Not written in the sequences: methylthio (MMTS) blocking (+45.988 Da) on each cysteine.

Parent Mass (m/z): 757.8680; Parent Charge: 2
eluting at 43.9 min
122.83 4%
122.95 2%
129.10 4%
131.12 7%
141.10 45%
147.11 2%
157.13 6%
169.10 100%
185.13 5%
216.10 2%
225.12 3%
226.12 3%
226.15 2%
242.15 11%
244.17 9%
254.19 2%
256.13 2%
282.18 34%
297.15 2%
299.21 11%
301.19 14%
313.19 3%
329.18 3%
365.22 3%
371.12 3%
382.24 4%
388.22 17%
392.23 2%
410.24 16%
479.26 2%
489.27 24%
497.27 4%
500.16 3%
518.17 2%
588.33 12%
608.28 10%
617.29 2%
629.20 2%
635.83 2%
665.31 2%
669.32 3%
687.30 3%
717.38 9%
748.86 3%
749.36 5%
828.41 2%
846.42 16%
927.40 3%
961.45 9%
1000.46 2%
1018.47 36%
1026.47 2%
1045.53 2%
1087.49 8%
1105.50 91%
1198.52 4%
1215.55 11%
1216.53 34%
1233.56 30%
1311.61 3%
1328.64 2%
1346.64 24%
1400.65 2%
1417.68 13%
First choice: PALQSGDEEVTSGPK - firm
Molecular formula: C63H103N17O26
Calculated mass: 1513.7260 Da
Error: -3.0 ppm
Matched intensity: 91%
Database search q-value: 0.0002
Protein: Uncharacterized protein (AXG93_2381s1380, A0A176VQ56)
Taxon: Marchantia polymorpha
Order taken from the database: none
Annotated peaks: 129.10 -> y1-H2O; 141.10 -> a2; 147.11 -> y1; 157.13 -> int(AL-CO); 169.10 -> b2; 185.13 -> int(AL); 216.10 -> int(QS); 226.15 -> y2-H2O; 242.15 -> int(LQ); 244.17 -> y2; 254.19 -> a3; 282.18 -> b3; 301.19 -> y3; 313.19 -> int(ALQ); 329.18 -> int(LQS); 382.24 -> a4; 388.22 -> y4; 392.23 -> b4-H2O; 410.24 -> b4; 479.26 -> b5-H2O; 489.27 -> y5; 497.27 -> b5; 588.33 -> y6; 608.28 -> y12-H2O^2; 665.31 -> y13-NH3^2; 669.32 -> b7; 717.38 -> y7; 748.86 -> p-H2O^2; 749.36 -> p-NH3^2; 828.41 -> y8-H2O; 846.42 -> y8; 927.40 -> b9; 961.45 -> y9; 1000.46 -> y10-H2O; 1018.47 -> y10; 1026.47 -> b10; 1087.49 -> y11-H2O; 1105.50 -> y11; 1215.55 -> y12-H2O; 1216.53 -> y12-NH3; 1233.56 -> y12; 1328.64 -> y13-H2O; 1346.64 -> y13; 1400.65 -> y14-NH3; 1417.68 -> y14

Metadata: The origin of the sample is Marchantia polymorpha. For digestion, trypsin was used. Fragmentation by HCD; spectra measured on Orbitrap Exploris 480.